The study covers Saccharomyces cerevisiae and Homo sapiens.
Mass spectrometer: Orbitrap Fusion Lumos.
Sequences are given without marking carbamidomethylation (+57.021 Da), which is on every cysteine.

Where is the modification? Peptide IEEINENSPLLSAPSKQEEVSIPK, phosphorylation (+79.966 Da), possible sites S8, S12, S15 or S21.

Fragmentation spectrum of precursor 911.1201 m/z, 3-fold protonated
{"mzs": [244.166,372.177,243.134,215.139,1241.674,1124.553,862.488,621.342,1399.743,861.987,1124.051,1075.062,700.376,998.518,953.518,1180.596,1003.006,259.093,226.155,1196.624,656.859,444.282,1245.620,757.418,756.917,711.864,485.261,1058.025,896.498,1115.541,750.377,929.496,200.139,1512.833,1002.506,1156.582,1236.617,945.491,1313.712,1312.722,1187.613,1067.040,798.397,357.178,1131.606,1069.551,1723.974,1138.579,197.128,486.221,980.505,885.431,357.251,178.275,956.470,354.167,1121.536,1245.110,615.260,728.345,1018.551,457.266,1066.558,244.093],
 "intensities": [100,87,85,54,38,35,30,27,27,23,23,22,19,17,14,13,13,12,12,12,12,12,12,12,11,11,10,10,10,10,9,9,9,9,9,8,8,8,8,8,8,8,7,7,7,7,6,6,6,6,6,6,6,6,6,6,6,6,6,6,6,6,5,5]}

The ions y13++ at 700.376, y16++ at 861.987 and y13 at 1399.743 fit S8 and not S12. Looking at y11++ at 621.342, y11 at 1241.674 and y13 at 1399.743, the match is with S8, not with S15. S8 fits y11++ at 621.342, y11 at 1241.674 and y13 at 1399.743; the alternative, S21, fails to. The residue carrying it is S8: IEEINENS(+79.97)PLLSAPSKQEEVSIPK.

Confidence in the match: confident
Interpreted peaks:
m/z 244.166: y2 +PK
m/z 357.251: y3 +I
m/z 444.282: y4 +S
m/z 929.496: y8
m/z 1241.674: y11 +PSK
m/z 621.342: y11++
m/z 1312.722: y12 +A
m/z 656.859: y12++
m/z 1399.743: y13 +S
m/z 700.376: y13++
m/z 1512.833: y14 +L
m/z 756.917: y14++
m/z 861.987: y16++ +PL
m/z 945.491: y17++ +S(+79.97)
m/z 1002.506: y18++ +N
m/z 1124.051: y20++ +NE
m/z 1180.596: y21++ +I
m/z 1245.110: y22++ +E
m/z 243.134: b2 +IE
m/z 372.177: b3 +E
m/z 485.261: b4 +I
m/z 728.345: b6 +NE
m/z 226.155: y2-H2O
m/z 896.498: y17-H3PO4++
m/z 953.518: y18-H3PO4++
m/z 1058.025: y19-H2O++
m/z 1075.062: y20-H3PO4++
m/z 1115.541: y20-NH3++
m/z 1131.606: y21-H3PO4++
m/z 354.167: b3-H2O
m/z 215.139: a2
m/z 457.266: a4
m/z 244.093: internal NE
m/z 259.093: internal EE
m/z 357.178: internal EIN
m/z 486.221: internal EEIN
m/z 757.418: y14++ 13C
m/z 862.488: y16++ 13C
m/z 1003.006: y18++ 13C
m/z 1124.553: y20++ 13C
m/z 1245.620: y22++ 13C
m/z 1313.712: y12 13C